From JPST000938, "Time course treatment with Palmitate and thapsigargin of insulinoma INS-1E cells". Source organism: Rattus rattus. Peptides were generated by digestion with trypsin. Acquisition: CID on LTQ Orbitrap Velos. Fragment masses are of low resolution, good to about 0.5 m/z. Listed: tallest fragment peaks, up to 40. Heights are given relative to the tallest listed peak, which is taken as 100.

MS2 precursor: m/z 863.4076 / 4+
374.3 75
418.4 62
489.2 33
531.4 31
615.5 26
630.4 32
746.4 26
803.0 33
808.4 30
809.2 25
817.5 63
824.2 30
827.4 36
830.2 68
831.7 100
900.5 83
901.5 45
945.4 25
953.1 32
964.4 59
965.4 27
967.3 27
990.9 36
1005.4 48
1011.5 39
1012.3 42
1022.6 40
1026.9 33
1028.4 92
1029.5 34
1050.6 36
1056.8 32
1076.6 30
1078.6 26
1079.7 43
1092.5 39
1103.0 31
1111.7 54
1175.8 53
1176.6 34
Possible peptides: {"[+304.2054]-LLVSM[+15.9949]C[+57.0215]QGNRDESPSINHQM[+15.9949]AQEDAQR": 0.90}
Chemical formula: C131[13C]7H228N45[15N]O51S3; Calculated mass: 3449.6029 Da; Bond coverage: 10 of 26; Protein: Annexin (Anxa7, F7F6D1); Precursor neutral mass: 3449.601 Da; Order not shown by the fragments: S4-N17, Q22-E23, A25-R27
Ion assignments:
374.3 75 y(3)
418.4 62 b(1)
489.2 33 y(4)
531.4 31 b(2)
615.5 26 y(10)^2
630.4 32 b(3)
746.4 26 y(6)
803.0 33 n/a
808.4 30 n/a
809.2 25 n/a
817.5 63 y(7)
824.2 30 n/a
827.4 36 n/a
830.2 68 n/a
831.7 100 n/a
900.5 83 n/a
901.5 45 n/a
945.4 25 b(22)^3 or b(14)-H2O^2
953.1 32 n/a
964.4 59 y(8)
965.4 27 y(8) isotope
967.3 27 n/a
990.9 36 n/a
1005.4 48 n/a
1011.5 39 n/a
1012.3 42 n/a
1022.6 40 n/a
1026.9 33 n/a
1028.4 92 n/a
1029.5 34 n/a
1050.6 36 n/a
1056.8 32 n/a
1076.6 30 n/a
1078.6 26 n/a
1079.7 43 n/a
1092.5 39 y(9)
1103.0 31 n/a
1111.7 54 b(17)^2
1175.8 53 n/a
1176.6 34 n/a